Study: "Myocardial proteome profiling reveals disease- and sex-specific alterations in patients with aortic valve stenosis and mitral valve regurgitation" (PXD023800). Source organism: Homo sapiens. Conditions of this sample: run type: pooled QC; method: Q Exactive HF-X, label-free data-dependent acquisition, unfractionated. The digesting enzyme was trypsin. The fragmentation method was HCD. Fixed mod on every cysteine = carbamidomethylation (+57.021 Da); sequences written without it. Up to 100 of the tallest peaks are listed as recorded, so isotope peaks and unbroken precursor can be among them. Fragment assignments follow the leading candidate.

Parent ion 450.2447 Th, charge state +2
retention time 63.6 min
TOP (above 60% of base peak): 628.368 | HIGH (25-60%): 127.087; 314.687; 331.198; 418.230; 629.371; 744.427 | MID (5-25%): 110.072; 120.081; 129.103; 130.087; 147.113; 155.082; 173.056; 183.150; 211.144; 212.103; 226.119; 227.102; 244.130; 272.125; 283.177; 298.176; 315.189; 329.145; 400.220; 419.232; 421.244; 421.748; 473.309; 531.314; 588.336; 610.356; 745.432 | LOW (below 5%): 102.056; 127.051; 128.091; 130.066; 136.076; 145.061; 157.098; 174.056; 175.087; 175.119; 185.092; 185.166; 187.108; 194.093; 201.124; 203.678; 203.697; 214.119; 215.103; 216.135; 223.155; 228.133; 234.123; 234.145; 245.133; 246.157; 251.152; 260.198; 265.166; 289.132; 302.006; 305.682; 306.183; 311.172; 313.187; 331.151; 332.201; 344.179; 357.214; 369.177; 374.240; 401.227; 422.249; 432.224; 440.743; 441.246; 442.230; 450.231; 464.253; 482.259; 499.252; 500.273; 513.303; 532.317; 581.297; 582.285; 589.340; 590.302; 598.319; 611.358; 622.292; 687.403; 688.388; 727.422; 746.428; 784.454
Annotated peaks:
| m/z | ion |
|---|---|
| 628.37 | y6 |
| 314.69 | y6²⁺ |
| 331.20 | y3 |
| 418.23 | y4 |
| 629.37 | y6 isotope |
| 244.13 | a3 |
| 173.06 | b2 |
| 129.10 | y1-H2O |
| 315.19 | y6²⁺ isotope |
| 147.11 | y1 |
| 272.13 | b3 |
| 531.31 | y5 |
| 183.15 | PL-CO internal |
| 298.18 | PLS internal |
| 130.09 | y1-NH3 |
| 211.14 | PL internal |
| 610.36 | y6-H2O |
| 400.22 | y4-H2O |
| 419.23 | y4 isotope |
| 332.20 | y3 isotope |
| 234.15 | y2 |
| 313.19 | y3-H2O |
| 145.06 | a2 |
| 185.09 | SP internal |
| 157.10 | GV internal |
| 305.68 | y6-H2O²⁺ |
| 532.32 | y5 isotope |
| 216.14 | y2-H2O |
| 201.12 | LS internal |
| 482.26 | b5 |
| 369.18 | b4 |
| 464.25 | b5-H2O |
| 611.36 | y6-H2O isotope |
| 245.13 | a3 isotope |
| 306.18 | y6-H2O²⁺ isotope |
| 513.30 | y5-H2O |
| 784.45 | y8 |
| 401.23 | y4-H2O isotope |
Best hit: N[Deamidated]GVPLSPSK
Probability correct: 99%
Modified residues: deamidation on N1
Theoretical neutral mass: 898.4760 Da
Matched intensity: 61%
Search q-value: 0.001
Source protein: Myomesin-1 (MYOM1, P52179)
Residues: 446-454
Protein's organism: Homo sapiens